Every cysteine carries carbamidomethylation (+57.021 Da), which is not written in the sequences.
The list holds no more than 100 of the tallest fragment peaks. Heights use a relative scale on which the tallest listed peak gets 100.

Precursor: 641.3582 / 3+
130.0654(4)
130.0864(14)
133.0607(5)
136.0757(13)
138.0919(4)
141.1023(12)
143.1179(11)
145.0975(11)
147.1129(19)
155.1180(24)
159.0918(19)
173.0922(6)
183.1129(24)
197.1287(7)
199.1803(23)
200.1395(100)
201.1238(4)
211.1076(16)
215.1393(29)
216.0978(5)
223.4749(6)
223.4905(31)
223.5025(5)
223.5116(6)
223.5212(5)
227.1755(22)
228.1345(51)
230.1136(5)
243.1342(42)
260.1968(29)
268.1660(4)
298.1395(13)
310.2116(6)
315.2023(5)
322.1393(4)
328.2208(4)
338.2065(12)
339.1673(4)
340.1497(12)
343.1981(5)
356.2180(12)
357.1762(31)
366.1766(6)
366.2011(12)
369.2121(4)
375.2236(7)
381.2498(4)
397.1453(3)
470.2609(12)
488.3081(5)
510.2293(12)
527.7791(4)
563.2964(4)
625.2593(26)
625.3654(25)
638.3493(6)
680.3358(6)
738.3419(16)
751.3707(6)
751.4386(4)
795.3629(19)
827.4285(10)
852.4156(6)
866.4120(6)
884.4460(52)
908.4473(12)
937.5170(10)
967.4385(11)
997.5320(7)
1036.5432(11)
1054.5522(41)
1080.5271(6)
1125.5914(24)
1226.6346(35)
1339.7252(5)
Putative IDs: {"NLELLLTAGIGSDHIDLK": "99%"}
Modified residues: none
Formula: C85H144N22O28
Theoretical neutral mass: 1921.0520 Da
Backbone bonds with an ion: 15 of 17
Fragment ions:
200.1395: a2
884.4460: y8
228.1345: b2
243.1342: internal LE
1054.5522: y10
1226.6346: y12
357.1762: b3
260.1968: y2
215.1393: internal LT
625.3654: y5
1125.5914: y11
199.1803: internal LL-CO
227.1755: internal LL
147.1129: y1
211.1076: b2-NH3
130.0864: y1-NH3
338.2065: internal LEL-H2O
340.1497: b3-NH3
470.2609: b4
356.2180: internal LEL
1036.5432: y10-H2O
145.0975: internal TA-CO
827.4285: y7
997.5320: y9
197.1287: internal LT-H2O
375.2236: y3
310.2116: internal LLT-H2O
173.0922: internal TA
366.1766: internal DHI
230.1136: internal TAG
1339.7252: y13
488.3081: y4
343.1981: internal LTAG
563.2964: y11^2
339.1673: b3-H2O
527.7791: y10^2
328.2208: internal LLT
397.1453: internal GSDH

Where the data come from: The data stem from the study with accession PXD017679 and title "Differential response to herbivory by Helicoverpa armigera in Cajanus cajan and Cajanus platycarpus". Organism(s): Cajanus cajan. Recorded for this sample: material: leaf. Digestion was done with trypsin. Acquisition was done on Q Exactive HF.